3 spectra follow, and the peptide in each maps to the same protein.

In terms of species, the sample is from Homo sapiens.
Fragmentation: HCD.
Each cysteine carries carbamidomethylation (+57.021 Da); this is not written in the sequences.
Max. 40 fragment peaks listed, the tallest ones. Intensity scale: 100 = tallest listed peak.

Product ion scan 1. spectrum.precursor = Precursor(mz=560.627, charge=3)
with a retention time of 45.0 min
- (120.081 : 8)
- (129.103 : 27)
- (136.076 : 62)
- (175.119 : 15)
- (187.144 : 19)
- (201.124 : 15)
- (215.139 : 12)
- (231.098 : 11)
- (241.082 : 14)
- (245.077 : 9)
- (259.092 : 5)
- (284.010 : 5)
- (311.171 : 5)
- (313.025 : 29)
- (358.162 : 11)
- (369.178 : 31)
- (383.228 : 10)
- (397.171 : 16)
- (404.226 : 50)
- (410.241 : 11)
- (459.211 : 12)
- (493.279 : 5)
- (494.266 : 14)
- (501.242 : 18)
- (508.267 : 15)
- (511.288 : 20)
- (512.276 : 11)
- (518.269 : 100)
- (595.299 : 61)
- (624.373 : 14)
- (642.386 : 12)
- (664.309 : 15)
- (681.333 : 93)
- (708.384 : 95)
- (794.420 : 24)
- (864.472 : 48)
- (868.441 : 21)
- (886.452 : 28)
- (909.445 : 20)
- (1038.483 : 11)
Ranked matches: {"QLSVTLEDLYNGATR": "99%"}
Fragment assignments: imm(Y) 136.076; y1 175.119; int(TL-CO) 187.144; int(LS) 201.124; int(TL) 215.139; int(ED) 245.077; b3-H2O 311.171; int(LED) 358.162; y4 404.226; b4-H2O 410.241; int(TLED) 459.211; y5-NH3 501.242; b5-H2O 511.288; b5-NH3 512.276; y5 518.269; b6-H2O 624.373; b6 642.386; y6-NH3 664.309; y6 681.333; y7 794.420; b8-H2O 868.441; b8 886.452; y8 909.445; y9 1038.483

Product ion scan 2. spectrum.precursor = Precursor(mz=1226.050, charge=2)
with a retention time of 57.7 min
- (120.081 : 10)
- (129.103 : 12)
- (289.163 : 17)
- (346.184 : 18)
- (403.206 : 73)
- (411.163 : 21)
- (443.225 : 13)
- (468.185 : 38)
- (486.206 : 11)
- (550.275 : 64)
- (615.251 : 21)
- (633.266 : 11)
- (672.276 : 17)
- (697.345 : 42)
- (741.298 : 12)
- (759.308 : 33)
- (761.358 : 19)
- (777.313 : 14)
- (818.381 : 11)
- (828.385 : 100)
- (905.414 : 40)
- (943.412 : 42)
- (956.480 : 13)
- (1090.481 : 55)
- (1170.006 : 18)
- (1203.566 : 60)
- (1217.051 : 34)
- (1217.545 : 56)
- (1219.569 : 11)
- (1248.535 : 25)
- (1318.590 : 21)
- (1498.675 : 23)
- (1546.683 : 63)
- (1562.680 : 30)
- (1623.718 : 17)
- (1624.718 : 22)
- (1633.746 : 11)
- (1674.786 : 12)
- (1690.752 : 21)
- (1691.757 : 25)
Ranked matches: {"KEGGAGGGFGSPMDIFDMFFGGGGR": "99%"}
Fragment assignments: imm(F) 120.081; y3 289.163; y4 346.184; y5 403.206; b5 443.225; y6 550.275; y7 697.345; b9 761.358; b10 818.381; y8 828.385; b11 905.414; y9 943.412; y10 1090.481; y11 1203.566; precursor-H2O^2 1217.051; precursor-NH3^2 1217.545; b14 1248.535; y12 1318.590; y14 1546.683; b17 1623.718; b17 13C 1624.718; y16 1690.752; y16 13C 1691.757

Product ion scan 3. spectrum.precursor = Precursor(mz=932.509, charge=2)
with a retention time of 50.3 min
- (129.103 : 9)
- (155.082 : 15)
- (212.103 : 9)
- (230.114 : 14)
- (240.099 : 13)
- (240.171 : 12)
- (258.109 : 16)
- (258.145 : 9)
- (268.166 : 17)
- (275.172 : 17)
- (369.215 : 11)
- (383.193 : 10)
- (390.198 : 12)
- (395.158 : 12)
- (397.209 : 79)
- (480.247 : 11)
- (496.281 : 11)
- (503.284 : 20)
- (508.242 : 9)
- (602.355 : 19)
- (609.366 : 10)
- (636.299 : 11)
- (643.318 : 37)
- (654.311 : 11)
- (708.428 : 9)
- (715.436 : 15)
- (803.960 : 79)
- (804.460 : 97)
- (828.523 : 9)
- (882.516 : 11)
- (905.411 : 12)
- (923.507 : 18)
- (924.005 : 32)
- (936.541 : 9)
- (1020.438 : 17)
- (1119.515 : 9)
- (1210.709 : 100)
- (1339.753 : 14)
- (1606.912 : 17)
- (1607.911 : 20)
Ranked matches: {"QEPGLEPGDIIIVLDQK": "99%"}
Fragment assignments: y1-H2O 129.103; int(PG) 155.082; a2 230.114; b2-H2O 240.099; b2 258.109; y2-NH3 258.145; int(PGL) 268.166; y2 275.172; int(PGDI) 383.193; y3 390.198; b4-NH3 395.158; int(EPGL) 397.209; int(PGDII) 496.281; y4 503.284; b5-NH3 508.242; y5 602.355; int(PGDIII) 609.366; b6-H2O 636.299; b6 654.311; y6 715.436; y15^2 803.960; y15^2 13C 804.460; y7 828.523; b9-H2O 905.411; precursor-H2O^2 923.507; precursor-NH3^2 924.005; y11 1210.709; y12 1339.753; y15 1606.912; y15 13C 1607.911

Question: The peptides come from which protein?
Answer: DnaJ homolog subfamily A member 1 (DNAJA1, P31689).

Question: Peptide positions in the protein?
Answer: KEGGAGGGFGSPMDIFDMFFGGGGR (73-97), QLSVTLEDLYNGATR (110-124), QEPGLEPGDIIIVLDQK (230-246).

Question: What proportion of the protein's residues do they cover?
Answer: The sequence coverage is 57 of 397 residues, equal to 14%.